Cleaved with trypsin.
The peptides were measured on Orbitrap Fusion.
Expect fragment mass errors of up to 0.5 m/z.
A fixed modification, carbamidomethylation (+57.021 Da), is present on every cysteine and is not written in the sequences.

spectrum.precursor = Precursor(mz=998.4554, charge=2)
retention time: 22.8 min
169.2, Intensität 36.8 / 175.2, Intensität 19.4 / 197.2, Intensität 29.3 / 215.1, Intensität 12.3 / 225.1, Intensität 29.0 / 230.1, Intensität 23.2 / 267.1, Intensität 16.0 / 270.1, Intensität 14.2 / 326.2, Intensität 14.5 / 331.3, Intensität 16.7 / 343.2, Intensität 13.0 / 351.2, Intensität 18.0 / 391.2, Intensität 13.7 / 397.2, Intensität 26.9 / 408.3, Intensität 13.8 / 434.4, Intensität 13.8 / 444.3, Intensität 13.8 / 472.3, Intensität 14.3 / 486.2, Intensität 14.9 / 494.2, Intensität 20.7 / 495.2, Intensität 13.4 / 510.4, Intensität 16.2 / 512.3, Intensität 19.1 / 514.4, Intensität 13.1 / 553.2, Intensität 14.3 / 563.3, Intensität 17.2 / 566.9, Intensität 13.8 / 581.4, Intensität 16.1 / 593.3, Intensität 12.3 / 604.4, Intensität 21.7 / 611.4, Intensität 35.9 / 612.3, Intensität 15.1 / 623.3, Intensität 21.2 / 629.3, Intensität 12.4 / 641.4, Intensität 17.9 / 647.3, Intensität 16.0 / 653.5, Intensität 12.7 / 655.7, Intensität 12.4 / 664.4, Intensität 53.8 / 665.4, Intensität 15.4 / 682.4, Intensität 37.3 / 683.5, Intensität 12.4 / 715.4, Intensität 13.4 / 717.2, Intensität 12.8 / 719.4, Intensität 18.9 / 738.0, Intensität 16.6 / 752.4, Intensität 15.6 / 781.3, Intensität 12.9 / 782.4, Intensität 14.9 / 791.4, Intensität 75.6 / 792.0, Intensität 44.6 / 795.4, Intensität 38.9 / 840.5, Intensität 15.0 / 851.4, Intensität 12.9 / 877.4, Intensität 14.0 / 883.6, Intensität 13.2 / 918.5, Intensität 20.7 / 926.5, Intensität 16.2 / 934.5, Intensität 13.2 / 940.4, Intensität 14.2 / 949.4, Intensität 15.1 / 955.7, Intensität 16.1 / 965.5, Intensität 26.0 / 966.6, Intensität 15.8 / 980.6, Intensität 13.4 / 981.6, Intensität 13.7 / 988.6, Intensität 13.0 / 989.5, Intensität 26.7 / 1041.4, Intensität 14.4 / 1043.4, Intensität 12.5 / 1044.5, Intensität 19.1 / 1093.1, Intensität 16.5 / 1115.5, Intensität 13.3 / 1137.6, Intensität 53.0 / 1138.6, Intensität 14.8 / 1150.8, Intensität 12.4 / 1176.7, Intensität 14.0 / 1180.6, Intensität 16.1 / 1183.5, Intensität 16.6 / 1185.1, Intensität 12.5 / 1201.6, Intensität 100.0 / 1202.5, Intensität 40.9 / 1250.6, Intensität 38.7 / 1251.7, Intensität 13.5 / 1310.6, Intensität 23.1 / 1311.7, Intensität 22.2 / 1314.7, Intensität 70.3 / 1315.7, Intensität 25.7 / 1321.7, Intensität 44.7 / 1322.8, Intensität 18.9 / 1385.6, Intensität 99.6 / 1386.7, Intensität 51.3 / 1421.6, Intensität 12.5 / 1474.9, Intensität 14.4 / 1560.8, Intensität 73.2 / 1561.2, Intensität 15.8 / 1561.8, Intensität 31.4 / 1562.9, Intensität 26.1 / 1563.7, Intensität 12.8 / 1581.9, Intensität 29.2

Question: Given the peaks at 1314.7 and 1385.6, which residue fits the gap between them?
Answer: The two peaks differ by 70.9; this matches alanine (A), residue mass 71.0.

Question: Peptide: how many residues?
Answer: A total of 18 residues.

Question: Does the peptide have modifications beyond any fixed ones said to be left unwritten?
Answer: Yes, the peptide bears oxidation on M10.

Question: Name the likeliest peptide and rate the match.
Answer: ELGDPVAICM[+15.9949]TETESATR (near certain)

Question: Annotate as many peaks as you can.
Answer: {"y10": 1201.6, "y12": 1385.6, "y14++": 791.4, "y11": 1314.7, "y6": 664.4, "y12 M+1": 1386.7, "y10 M+1": 1202.5, "b8": 795.4, "b7": 682.4, "b6": 611.4, "y14": 1581.9, "b2-H2O": 225.1, "b4-H2O": 397.2, "prec-H2O++": 989.5, "y11 M+1": 1315.7, "b5-H2O": 494.2, "y1": 175.2, "b5": 512.3, "y5": 563.3, "y10-H2O": 1183.5, "b9": 955.7, "y6 M+1": 665.4, "b6 M+1": 612.3, "y9": 1041.4, "y8-NH3 or y16++": 877.4, "y4": 434.4, "b7 M+1": 683.5, "a2": 215.1, "b6-H2O": 593.3}

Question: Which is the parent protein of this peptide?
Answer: Regulatory protein ArsR (Nmar_1628, A9A646), residues 587 to 604.

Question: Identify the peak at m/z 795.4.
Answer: It is b8 at m/z 795.4: the first 8 residues (ELGDPVAI), charge 1+.

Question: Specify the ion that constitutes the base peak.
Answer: mz=1201.6; ion=y10; description=the last 10 residues (CMTETESATR), charge 1+

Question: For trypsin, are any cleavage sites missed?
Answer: Zero missed sites.